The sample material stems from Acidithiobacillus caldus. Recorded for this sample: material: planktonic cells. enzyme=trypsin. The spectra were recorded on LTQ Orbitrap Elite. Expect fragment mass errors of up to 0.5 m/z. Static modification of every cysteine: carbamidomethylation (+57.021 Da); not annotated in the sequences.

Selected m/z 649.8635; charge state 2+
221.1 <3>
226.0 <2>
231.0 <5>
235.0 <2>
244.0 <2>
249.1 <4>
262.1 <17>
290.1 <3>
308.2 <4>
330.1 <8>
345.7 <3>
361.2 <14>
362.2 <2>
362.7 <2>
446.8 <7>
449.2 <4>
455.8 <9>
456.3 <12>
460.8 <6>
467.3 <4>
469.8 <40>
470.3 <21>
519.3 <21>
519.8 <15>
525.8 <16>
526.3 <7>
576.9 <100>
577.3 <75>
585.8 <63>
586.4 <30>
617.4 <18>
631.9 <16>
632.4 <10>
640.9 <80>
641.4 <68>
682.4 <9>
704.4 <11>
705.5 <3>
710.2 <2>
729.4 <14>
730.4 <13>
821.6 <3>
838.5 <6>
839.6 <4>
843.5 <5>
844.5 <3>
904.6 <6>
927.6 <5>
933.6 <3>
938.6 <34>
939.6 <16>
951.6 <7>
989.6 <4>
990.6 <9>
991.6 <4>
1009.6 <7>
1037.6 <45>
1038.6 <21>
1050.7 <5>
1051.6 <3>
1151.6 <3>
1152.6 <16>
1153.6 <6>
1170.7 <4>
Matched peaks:
262.1 → y2 +DK
361.2 → y3 +V
682.4 → y6 +SPH
838.5 → y7 +R
951.6 → y8 +L
1050.7 → y9 +V
525.8 → y9^2
1151.6 → y10 +T
249.1 → b2 +FT
617.4 → b5 +VLR
704.4 → b6 +S
938.6 → b8 +PH
469.8 → b8^2
1037.6 → b9 +V
519.3 → b9^2
1152.6 → b10 +D
244.0 → y2-H2O
933.6 → y8-H2O
231.0 → b2-H2O
330.1 → b3-H2O
221.1 → a2
1009.6 → a9
640.9 → prec-H2O^2
362.2 → y3 isotope
705.5 → b6 isotope
939.6 → b8 isotope
1038.6 → b9 isotope
1051.6 → y9 isotope
1153.6 → b10 isotope
Peptide: FTVLRSPHVDK - confident
Modified residues: none
Calculated monoisotopic mass: 1297.7143 Da
Share of listed intensity explained: 44%
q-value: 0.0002
Taxon: Acidithiobacillus caldus
Order taken from the database: P7-H8